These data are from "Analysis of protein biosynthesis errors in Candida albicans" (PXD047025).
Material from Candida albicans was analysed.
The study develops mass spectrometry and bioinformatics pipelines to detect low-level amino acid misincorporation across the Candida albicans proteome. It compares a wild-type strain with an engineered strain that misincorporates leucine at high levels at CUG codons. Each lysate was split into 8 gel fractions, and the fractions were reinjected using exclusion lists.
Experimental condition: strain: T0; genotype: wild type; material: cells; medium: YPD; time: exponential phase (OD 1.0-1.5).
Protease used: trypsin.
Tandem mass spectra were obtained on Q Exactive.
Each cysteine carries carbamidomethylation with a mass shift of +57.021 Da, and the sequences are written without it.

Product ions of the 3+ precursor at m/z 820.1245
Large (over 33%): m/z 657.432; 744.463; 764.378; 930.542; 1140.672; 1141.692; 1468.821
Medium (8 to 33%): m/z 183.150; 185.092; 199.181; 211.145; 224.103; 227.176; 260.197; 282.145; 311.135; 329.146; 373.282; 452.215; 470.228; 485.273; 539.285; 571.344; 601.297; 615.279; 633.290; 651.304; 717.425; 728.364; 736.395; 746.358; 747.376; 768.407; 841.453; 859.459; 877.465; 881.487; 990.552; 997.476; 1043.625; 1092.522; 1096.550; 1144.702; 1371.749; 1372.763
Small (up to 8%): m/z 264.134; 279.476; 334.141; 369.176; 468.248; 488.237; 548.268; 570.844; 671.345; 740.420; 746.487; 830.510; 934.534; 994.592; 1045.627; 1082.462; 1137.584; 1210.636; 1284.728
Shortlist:
- LLPTTSTYLPSGSPLWSGQVLIK 99%
Chemical formula: C115H184N26O33; Monoisotopic mass: 2457.3519 Da; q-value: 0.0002; Source protein: S-adenosylmethionine-homocysteine S-methyltransferase (SAM4, A0A1D8PEB0); Protein's organism: Candida albicans; Observed mass: 2457.352 Da; Residues whose order the peaks leave open: P3-Y8, P10-S11, G12-S13, G18-V20, I22-K23
Fragment ions:
mz,ion
260.197,y2
373.282,y3
657.432,y6
744.463,y7
930.542,y8
1043.625,y9
1140.672,y10
570.844,y10++
1284.728,y12
1468.821,y14
227.176,b2
877.465,b8
990.552,b9
859.459,b8-H2O
199.181,a2
183.150,int LP-CO
185.092,int PS
211.145,int LP
329.146,int PSGS
488.237,int PTTST
539.285,int PSGSPL
651.304,int PTTSTY